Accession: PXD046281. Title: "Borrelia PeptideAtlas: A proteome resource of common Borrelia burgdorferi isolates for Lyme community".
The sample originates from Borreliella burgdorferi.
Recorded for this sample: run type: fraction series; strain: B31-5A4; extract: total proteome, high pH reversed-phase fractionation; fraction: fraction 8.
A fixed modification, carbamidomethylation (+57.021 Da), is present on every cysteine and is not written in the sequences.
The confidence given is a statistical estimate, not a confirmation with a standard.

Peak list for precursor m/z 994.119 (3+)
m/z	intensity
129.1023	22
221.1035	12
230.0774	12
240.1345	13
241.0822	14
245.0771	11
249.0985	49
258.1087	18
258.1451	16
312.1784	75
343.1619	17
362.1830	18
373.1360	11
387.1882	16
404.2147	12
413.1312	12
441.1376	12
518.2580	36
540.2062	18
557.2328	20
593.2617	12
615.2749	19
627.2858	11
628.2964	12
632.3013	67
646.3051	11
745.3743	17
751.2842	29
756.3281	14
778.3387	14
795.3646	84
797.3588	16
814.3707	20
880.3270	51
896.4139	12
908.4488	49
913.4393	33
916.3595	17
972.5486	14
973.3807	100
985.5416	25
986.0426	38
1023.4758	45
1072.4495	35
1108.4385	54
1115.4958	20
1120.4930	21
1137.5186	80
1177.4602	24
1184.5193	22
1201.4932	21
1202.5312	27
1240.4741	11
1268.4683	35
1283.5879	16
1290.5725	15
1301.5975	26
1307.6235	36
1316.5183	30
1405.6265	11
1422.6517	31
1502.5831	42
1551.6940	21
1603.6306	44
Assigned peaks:
- 404.2147: y3
- 518.2580: y4
- 632.3013: y5
- 795.3646: y6
- 908.4488: y7
- 1023.4758: y8
- 1137.5186: y9
- 1307.6235: y11
- 1422.6517: y12
- 1551.6940: y13
- 230.0774: b2
- 557.2328: b5
- 814.3707: b7
- 913.4393: b8
- 1115.4958: b10
- 1202.5312: b11
- 1301.5975: b12
- 129.1023: y1-H2O
- 258.1451: y2-H2O
- 387.1882: y3-NH3
- 615.2749: y5-NH3
- 778.3387: y6-NH3
- 1120.4930: y9-NH3
- 1405.6265: y12-NH3
- 441.1376: b4-NH3
- 540.2062: b5-NH3
- 896.4139: b8-NH3
- 1184.5193: b11-H2O
- 593.2617: b11-NH3(2+)
- 1283.5879: b12-H2O
- 245.0771: int ED
- 258.1087: int QE
- 343.1619: int LND
- 373.1360: int QED
Rank 1: NN[Deamidated]NNVKEVSDSVQEDGLNDLYNNQEK
Probability correct: 75%
Other contenders: N[Deamidated]NNNVKEVSDSVQEDGLNDLYNNQEK [15%]
Precursor neutral mass: 2979.335 Da